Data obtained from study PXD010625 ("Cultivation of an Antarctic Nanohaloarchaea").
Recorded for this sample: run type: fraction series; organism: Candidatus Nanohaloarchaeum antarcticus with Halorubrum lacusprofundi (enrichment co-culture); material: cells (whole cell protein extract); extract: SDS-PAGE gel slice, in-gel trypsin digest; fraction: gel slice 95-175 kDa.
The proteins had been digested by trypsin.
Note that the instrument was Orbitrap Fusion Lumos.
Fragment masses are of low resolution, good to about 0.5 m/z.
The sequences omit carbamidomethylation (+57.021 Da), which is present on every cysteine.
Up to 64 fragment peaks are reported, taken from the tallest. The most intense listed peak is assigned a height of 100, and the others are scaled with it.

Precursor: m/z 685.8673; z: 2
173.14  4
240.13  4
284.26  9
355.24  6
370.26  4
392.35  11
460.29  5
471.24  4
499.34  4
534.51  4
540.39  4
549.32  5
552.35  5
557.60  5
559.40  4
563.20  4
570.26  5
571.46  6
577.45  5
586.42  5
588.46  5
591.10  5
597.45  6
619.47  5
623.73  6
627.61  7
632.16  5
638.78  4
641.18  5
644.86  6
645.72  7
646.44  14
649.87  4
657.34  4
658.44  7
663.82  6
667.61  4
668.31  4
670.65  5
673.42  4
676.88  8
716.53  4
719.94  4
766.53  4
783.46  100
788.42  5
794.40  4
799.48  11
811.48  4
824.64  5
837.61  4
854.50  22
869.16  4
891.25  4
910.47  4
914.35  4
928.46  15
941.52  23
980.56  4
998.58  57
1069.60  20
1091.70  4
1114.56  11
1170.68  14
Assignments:
173.14: a2
284.26: b3-H2O
355.24: b4-H2O
392.35: y7^2+
460.29: y4
471.24: y9^2+
499.34: b6-H2O
570.26: b7-H2O
588.46: b7
657.34: a8
676.88: parent-H2O^2+
766.53: y7-NH3
783.46: y7
854.50: y8
941.52: y9
980.56: y10-H2O
998.58: y10
1069.60: y11
1170.68: y12
Potential peptides:
1) VTTAGSAPPEATIR (99%)
Mods: none; Chemical formula: C58H99N17O21; Calculated monoisotopic mass: 1369.7201 Da; Precursor error: -0.1 ppm; Explained intensity: 56%; Bond coverage: 7 of 13; Neutral mass: 1369.720 Da